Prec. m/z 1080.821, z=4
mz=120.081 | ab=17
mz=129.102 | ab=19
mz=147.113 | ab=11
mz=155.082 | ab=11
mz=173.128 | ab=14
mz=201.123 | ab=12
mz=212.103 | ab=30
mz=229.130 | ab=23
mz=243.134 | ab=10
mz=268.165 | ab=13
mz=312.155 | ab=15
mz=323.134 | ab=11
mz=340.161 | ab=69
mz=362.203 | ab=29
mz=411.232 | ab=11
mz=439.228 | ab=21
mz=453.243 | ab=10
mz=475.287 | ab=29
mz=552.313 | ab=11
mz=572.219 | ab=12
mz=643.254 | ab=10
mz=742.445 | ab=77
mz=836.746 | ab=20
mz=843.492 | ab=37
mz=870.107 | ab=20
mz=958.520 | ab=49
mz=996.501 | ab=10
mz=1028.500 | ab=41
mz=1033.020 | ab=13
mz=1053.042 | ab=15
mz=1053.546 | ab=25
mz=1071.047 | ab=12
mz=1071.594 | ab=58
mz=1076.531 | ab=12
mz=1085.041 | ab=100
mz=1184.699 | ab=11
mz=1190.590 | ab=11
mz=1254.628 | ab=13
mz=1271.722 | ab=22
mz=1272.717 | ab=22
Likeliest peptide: KLNPFGNTFLNRFM(+15.99)C(+57.02)AQLPNQVLESISIIDTPGILSGAK
Match probability: 90%
Next best: nothing close
Modifications: oxidation on M14 and carbamidomethylation on C15
Explained intensity: 80%
Bond coverage: 13 of 38
Protein's organism: Homo sapiens
Stretches of unproven order: K1-Q17, P19-N20, V22-I26, P32-I34, S36-A38
Ions assigned: 120.081 -> immonium F; 129.102 -> y1-H2O; 147.113 -> y1; 155.082 -> int(PG); 201.123 -> y2-NH3; 212.103 -> int(NP); 243.134 -> int(LE); 268.165 -> int(PGI); 340.161 -> int(PNQ); 362.203 -> y4; 439.228 -> int(PNQV); 453.243 -> int(QLPN); 475.287 -> y5; 552.313 -> int(PNQVL); 742.445 -> y8; 836.746 -> b21^3; 843.492 -> y9; 958.520 -> y10; 1028.500 -> b17^2; 1071.594 -> y11; 1076.531 -> b18-NH3^2; 1085.041 -> b18^2; 1184.699 -> y12; 1190.590 -> b20^2; 1254.628 -> b21^2; 1271.722 -> y13; 1272.717 -> y13 iso1

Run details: The biological material was derived from Homo sapiens. Conditions of this sample: material: primary fibroblasts; treatment: untreated control; extract: nuclear protein fraction; method: LC-MS/MS Q Exactive, data-dependent, label-free. The protease here was trypsin. Method used for fragmentation: HCD.